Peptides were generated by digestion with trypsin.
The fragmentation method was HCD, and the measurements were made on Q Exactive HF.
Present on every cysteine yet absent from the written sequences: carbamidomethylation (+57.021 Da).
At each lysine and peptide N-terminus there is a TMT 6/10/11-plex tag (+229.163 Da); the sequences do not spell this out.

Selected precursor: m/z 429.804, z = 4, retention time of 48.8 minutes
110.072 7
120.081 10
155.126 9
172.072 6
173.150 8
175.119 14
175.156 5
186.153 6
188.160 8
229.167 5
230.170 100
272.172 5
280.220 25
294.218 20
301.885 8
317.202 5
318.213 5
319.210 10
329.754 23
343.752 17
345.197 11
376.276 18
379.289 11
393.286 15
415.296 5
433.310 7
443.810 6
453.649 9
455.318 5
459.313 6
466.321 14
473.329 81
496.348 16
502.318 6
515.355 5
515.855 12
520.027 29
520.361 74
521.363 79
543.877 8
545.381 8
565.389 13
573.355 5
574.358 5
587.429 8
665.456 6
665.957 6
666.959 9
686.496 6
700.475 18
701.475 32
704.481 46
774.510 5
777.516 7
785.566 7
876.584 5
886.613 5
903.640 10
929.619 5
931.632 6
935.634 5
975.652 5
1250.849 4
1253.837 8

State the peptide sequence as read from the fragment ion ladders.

The uncharged mass of the precursor at m/z 429.804 (4+) is 1715.187 Da.

y ions read from the C-terminal end; the starting point is water plus a proton (19.018):
y1 376.276: +357.258 = K(+229.16)
y2 473.329: +97.053 = P
y4 931.632: +458.303 = a gap that may be K(+229.16) + T (this step gives no order)
Whole peptide (MH+) minus the last y ion: 784.56 = an unresolved gap

b series (read from the N-terminus; start 1.007, a proton):
b1 587.429: +586.422 = K(+229.16) with the terminal +229.16
b2 686.496: +99.067 = V
b3 785.566: +99.070 = V
b4 886.613: +101.047 = T
(MH+ - H2O) less the final b ion: 811.57 = an unresolved gap

b 886.613 plus y 473.329 differs from the neutral mass plus two protons by 357.26 = K(+229.16)

Match: KVVTKPK, calculated mass 1715.184 Da.

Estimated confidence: almost certain, 99%
Matched peaks: 230.17 = tag ion | 294.22 = b1 2+ | 343.75 = b2 2+ | 376.28 = y1 | 393.29 = b3 2+ | 415.30 = b5 3+ | 443.81 = b4 2+ | 455.32 = y2-H2O | 466.32 = y4 2+ | 473.33 = y2 | 515.86 = y5 2+ | 565.39 = y6 2+ | 587.43 = b1 | 686.50 = b2 | 785.57 = b3 | 886.61 = b4 | 931.63 = y4